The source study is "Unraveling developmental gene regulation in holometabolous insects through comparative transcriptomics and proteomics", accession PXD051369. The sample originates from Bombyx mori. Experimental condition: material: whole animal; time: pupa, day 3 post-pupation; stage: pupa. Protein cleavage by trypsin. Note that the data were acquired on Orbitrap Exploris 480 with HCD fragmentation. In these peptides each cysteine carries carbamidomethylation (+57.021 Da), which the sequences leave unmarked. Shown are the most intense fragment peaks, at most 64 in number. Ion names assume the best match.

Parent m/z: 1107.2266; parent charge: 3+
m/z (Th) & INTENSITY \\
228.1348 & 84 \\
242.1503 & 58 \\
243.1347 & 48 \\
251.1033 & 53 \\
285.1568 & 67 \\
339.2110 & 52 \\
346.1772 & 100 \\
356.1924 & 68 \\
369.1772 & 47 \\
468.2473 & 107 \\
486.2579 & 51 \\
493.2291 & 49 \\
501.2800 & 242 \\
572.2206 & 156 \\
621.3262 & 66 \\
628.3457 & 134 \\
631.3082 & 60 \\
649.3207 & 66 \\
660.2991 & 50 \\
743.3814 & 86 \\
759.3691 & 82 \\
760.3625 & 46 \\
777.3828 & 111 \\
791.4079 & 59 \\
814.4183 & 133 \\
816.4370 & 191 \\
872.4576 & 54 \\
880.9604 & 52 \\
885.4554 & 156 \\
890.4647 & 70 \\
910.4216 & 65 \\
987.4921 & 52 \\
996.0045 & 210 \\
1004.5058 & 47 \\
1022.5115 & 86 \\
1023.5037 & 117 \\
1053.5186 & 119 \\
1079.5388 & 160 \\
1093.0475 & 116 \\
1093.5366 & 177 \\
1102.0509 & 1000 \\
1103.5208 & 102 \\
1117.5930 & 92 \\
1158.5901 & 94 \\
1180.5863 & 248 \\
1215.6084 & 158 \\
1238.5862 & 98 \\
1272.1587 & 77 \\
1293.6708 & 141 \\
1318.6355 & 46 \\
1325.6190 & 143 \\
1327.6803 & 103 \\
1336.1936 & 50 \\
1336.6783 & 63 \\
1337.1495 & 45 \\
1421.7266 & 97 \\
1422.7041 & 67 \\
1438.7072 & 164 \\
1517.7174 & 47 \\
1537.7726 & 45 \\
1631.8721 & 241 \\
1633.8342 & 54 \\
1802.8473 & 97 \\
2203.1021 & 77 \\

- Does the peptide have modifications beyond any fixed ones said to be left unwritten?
  Yes, as follows: deamidation on N12.

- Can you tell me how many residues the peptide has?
  The peptide is 30 residues long.

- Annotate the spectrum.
  228.1348 → internal VQ
242.1503 → internal QI
243.1347 → internal LE
251.1033 → b2
285.1568 → internal GVQ
346.1772 → b3-H2O
356.1924 → internal QIN
468.2473 → internal EPLQ
493.2291 → b4
501.2800 → y4
572.2206 → internal PN[Deamidated]TEE
621.3262 → a6
631.3082 → b6-H2O
649.3207 → b6
743.3814 → y6
759.3691 → b7-H2O
760.3625 → b7-NH3
777.3828 → b7
814.4183 → y7
816.4370 → y15 2+
872.4576 → b8-H2O
880.9604 → y16 2+
885.4554 → y8
890.4647 → b8
987.4921 → b9-NH3
996.0045 → y18 2+
1004.5058 → b9
1022.5115 → y9
1053.5186 → y19 2+
1079.5388 → y10
1093.0475 → y20-H2O 2+
1093.5366 → y20-NH3 2+
1102.0509 → y20 2+
1117.5930 → b10
1158.5901 → y21 2+
1180.5863 → y11
1215.6084 → y22 2+
1272.1587 → y23 2+
1293.6708 → y12
1327.6803 → y24-NH3 2+
1336.1936 → y24 2+
1421.7266 → y13
1631.8721 → y15
2203.1021 → y20

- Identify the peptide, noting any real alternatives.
  YSLEGVQINLPN[Deamidated]TEEPLQITGHAANQPQTR [confident, 98%]

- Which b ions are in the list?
  b2, b4, b6, b7, b8, b9 and b10.

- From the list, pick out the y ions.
  y4, y6, y7, y8, y9, y10, y11, y12, y13, y15, y16, y18, y19, y20, y21, y22, y23 and y24.

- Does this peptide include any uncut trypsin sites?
  No.

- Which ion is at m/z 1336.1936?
  Ion y24 2+ is the peak at m/z 1336.1936: the last 24 residues (QINLPNTEEPLQITGHAANQPQTR), charge 2+.